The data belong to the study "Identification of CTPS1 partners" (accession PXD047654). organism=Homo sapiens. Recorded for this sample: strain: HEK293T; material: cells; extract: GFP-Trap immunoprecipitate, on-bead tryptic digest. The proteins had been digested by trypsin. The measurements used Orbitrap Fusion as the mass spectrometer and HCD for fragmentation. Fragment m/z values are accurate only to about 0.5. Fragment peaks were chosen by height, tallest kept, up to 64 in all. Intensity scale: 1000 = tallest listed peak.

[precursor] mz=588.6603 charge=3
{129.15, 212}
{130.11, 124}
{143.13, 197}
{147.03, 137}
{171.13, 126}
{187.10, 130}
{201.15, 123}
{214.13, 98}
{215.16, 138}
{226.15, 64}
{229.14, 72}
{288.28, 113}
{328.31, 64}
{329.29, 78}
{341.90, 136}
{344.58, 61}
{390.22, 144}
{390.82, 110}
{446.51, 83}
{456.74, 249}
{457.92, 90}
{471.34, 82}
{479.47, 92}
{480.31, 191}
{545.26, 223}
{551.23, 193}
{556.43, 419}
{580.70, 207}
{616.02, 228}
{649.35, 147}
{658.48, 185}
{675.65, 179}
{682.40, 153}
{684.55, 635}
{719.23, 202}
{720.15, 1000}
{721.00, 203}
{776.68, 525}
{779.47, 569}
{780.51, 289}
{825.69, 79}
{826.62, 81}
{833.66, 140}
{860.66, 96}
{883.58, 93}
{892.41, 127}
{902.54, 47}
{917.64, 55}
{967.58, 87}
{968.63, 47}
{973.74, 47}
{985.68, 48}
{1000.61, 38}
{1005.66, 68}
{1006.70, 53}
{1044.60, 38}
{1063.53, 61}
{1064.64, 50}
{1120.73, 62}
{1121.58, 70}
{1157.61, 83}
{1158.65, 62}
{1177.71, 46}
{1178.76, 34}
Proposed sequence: VDISTKDLLPHQELR
Confidence in the match: confident
Mods: none
Monoisotopic mass: 1762.9577 Da
Precursor mass error: +0.7 ppm
Explained intensity: 31%
Backbone bonds with an ion: 10 of 14
Taxon: Homo sapiens
Observed mass: 1762.959 Da
Residues whose order the peaks leave open: V1-D2, T5-K6, Q12-E13, L14-R15
Annotated peaks:
{129.15, 212} ?
{130.11, 124} ?
{143.13, 197} ?
{147.03, 137} ?
{171.13, 126} ?
{187.10, 130} a2
{201.15, 123} ?
{214.13, 98} ?
{215.16, 138} b2
{226.15, 64} ?
{229.14, 72} ?
{288.28, 113} y2
{328.31, 64} b3
{329.29, 78} ?
{341.90, 136} y5^2+
{344.58, 61} ?
{390.22, 144} y6^2+
{390.82, 110} ?
{446.51, 83} ?
{456.74, 249} ?
{457.92, 90} ?
{471.34, 82} ?
{479.47, 92} ?
{480.31, 191} ?
{545.26, 223} y4
{551.23, 193} ?
{556.43, 419} ?
{580.70, 207} ?
{616.02, 228} y10-H2O^2+
{649.35, 147} ?
{658.48, 185} ?
{675.65, 179} y11^2+
{682.40, 153} y5
{684.55, 635} ?
{719.23, 202} y12^2+
{720.15, 1000} ?
{721.00, 203} ?
{776.68, 525} ?
{779.47, 569} y6
{780.51, 289} y6 13C
{825.69, 79} ?
{826.62, 81} ?
{833.66, 140} ?
{860.66, 96} ?
{883.58, 93} ?
{892.41, 127} y7
{902.54, 47} ?
{917.64, 55} ?
{967.58, 87} b9-H2O
{968.63, 47} b9-H2O 13C
{973.74, 47} ?
{985.68, 48} b9
{1000.61, 38} ?
{1005.66, 68} y8
{1006.70, 53} y8 13C
{1044.60, 38} ?
{1063.53, 61} ?
{1064.64, 50} ?
{1120.73, 62} y9
{1121.58, 70} ?
{1157.61, 83} ?
{1158.65, 62} ?
{1177.71, 46} ?
{1178.76, 34} ?